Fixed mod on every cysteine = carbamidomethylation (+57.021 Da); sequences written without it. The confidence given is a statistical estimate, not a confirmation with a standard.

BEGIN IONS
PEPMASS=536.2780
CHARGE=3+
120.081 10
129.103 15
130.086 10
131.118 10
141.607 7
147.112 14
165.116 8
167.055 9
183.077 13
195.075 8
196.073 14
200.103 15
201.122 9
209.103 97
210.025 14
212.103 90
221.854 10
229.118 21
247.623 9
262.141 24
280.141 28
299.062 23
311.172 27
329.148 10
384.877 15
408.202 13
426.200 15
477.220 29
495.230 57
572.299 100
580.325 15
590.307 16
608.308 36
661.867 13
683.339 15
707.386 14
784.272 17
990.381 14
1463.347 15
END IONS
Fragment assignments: 129.103 [y1-H2O+], 130.086 [y1-NH3+], 147.112 [y1+], 200.103 [internal AQ], 201.122 [internal SL], 209.103 [b2+], 212.103 [internal PN], 229.118 [internal VE], 262.141 [y2+], 280.141 [b3+], 311.172 [internal PNV], 329.148 [internal EAQ], 408.202 [b4+], 426.200 [internal EAQP], 477.220 [b5-H2O+], 495.230 [b5+], 572.299 [y5+], 590.307 [b6-H2O+], 608.308 [b6+], 683.339 [y6-NH3+], 707.386 [b7+]
Proposed sequence: AHAQSLVEAQPNVDK (confidence 99%)
Mods: none | Chemical formula: C68H111N21O24 | Precursor error: +0.7 ppm | Bond coverage: 9 of 14 | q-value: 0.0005 | Observed mass: 1605.812 Da | Termini: one end was not made by the enzyme | Order not shown by the fragments: A1-H2, E8-Q10, P11-V13

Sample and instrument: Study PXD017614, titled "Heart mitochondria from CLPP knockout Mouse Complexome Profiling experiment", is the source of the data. Sample from Mus musculus. Sample conditions: material: heart mitochondria; extract: digitonin, BN-PAGE gel slices. The proteins underwent trypsin digestion. Data acquired on Q Exactive. Processing: isotope clusters collapsed and converted to charge 1; other peaks left as measured.